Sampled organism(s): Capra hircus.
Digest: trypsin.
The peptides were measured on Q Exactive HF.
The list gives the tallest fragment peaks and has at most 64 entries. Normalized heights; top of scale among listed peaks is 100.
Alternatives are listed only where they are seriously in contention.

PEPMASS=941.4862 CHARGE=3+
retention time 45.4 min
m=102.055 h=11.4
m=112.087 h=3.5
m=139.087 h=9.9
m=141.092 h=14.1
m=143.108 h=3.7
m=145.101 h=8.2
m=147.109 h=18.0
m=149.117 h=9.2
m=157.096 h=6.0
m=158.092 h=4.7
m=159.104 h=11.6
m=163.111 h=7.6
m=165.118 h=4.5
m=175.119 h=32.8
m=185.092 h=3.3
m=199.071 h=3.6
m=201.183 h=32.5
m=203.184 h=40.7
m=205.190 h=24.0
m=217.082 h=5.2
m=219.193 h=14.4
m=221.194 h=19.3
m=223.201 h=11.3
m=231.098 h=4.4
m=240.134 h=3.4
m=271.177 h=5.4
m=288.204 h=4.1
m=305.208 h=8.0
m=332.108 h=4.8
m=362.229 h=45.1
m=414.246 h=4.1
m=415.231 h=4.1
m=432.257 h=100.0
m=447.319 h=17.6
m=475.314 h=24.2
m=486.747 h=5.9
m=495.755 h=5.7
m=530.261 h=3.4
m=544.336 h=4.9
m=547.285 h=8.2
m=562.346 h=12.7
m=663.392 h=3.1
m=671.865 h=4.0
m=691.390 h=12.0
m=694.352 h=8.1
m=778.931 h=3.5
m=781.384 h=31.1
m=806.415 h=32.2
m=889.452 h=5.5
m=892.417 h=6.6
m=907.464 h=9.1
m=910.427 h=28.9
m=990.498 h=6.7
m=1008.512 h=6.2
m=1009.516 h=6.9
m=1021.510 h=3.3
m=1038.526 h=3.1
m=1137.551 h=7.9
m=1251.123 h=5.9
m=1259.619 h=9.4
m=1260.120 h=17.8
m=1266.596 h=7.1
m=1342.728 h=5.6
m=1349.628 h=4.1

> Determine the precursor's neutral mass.
Taking the proton mass 1.00728 off the m/z and then multiplying by 3 gives 2821.437 Da.

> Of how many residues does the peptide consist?
Its length is 20 residues.

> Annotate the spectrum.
[(175.12, "y1"), (288.20, "y2"), (432.26, "y4"), (547.29, "y5"), (694.35, "y6"), (781.38, "y7"), (910.43, "y8"), (1342.73, "y9"), (671.87, "y9^2"), (778.93, "y11^2"), (362.23, "b1"), (475.31, "b2"), (562.35, "b3"), (691.39, "b4"), (806.42, "b5"), (907.46, "b6"), (1008.51, "b7"), (1137.55, "b8"), (1266.60, "b9"), (158.09, "y1-NH3"), (271.18, "y2-NH3"), (414.25, "y4-H2O"), (415.23, "y4-NH3"), (530.26, "y5-NH3"), (892.42, "y8-H2O"), (544.34, "b3-H2O"), (889.45, "b6-H2O"), (990.50, "b7-H2O"), (1349.63, "b10-H2O"), (1259.62, "b18-NH3^2"), (447.32, "a2"), (663.39, "a4"), (199.07, "int(SE-H2O)"), (217.08, "int(SE)"), (231.10, "int(TE)"), (332.11, "int(SED)"), (102.06, "immonium E"), (112.09, "immonium R-NH3"), (1009.52, "b7 isotope"), (1260.12, "b18-NH3^2 isotope")]

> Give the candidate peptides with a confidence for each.
(+304.21)-GLSEDTTEETLK(+304.21)ESFDGSIR
Probability: 0.99

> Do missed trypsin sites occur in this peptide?
The peptide has 1, after K12.

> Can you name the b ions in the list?
b1, b2, b3, b4, b5, b6, b7, b8 and b9.

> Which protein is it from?
Nucleolin (NCL, A0A452E5S8), residues 535 to 554 (other genes whose proteins hold it: 1).

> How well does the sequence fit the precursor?
Calculated m/z: 941.4887; error: -2.7 ppm.